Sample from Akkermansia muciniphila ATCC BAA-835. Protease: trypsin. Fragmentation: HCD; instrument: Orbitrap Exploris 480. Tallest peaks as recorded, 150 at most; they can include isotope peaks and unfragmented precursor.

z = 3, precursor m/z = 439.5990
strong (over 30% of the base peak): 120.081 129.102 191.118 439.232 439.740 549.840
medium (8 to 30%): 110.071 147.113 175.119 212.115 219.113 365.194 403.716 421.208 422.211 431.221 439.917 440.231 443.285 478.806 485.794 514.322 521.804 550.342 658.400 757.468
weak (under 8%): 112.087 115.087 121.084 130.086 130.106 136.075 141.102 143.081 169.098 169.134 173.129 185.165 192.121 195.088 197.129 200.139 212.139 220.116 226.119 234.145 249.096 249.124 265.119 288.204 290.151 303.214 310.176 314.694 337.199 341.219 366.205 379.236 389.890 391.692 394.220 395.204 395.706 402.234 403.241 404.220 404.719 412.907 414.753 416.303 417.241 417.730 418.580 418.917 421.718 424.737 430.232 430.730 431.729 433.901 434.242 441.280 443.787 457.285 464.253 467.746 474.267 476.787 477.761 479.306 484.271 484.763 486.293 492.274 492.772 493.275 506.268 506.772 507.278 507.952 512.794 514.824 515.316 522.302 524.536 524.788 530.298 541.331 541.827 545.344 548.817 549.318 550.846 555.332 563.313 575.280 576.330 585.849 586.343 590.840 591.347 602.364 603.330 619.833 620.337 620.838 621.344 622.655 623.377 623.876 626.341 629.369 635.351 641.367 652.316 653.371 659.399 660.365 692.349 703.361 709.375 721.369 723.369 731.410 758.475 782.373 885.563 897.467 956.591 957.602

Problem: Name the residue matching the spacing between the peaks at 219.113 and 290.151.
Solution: The spacing comes out at 71.038. That corresponds to alanine (A), residue mass 71.037.

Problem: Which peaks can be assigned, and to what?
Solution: y1 = 147.113 | y2 = 303.214 | y5 = 658.400 | y6 = 757.468 | y6++ = 379.236 | y7 = 885.563 | y7++ = 443.285 | y8++ = 478.806 | y9++ = 514.322 | y10++ = 549.840 | y11++ = 623.377 | b2 = 219.113 | b3 = 290.151 | y1-H2O = 129.102 | y1-NH3 = 130.086 | y3-NH3++ = 200.139 | y10-NH3++ = 541.331 | a2 = 191.118 | internal AA-CO = 115.087 | internal AA = 143.081 | R-NH3 immonium = 112.087 | F immonium = 120.081 | F immonium 13C = 121.084 | y1-H2O 13C = 130.106 | a2 13C = 192.121 | b2 13C = 220.116 | y7++ 13C = 443.787 | y8++ 13C = 479.306 | y9++ 13C = 514.824 | y10++ 13C = 550.342 | y10++ 13C2 = 550.846 | y11++ 13C = 623.876 | y5 13C = 659.399 | y6 13C = 758.475

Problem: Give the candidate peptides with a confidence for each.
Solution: AFAAAKVNQIRK
Reliability: 99%

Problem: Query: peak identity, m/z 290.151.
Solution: The ion b3 gives the peak at m/z 290.151; it corresponds to the first 3 residues (AFA), charge 1+.

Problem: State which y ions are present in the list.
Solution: y1, y2, y5, y6, y7, y8, y9, y10 and y11.

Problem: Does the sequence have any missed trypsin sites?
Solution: Missed cleavage count: 2; located after K6 and R11.